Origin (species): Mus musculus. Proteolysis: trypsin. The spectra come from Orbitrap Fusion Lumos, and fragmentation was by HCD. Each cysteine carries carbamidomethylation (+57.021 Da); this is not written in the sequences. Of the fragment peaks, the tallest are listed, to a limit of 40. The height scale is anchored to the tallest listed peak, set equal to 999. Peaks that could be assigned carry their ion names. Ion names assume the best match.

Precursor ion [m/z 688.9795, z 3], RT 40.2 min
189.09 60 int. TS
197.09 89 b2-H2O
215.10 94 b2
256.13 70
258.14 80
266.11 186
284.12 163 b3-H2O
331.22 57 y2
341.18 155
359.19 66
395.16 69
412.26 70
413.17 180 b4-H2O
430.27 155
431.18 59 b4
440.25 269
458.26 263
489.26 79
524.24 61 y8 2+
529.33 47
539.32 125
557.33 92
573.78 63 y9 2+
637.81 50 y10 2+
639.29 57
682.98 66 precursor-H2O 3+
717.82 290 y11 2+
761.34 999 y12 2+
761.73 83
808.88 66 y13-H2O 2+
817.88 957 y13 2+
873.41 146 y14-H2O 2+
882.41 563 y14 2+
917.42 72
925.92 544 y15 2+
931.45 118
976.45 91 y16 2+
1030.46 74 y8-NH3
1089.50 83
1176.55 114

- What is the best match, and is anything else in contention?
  {"[+42.0106]-ATSELSCQVSEENQERR": "99%"}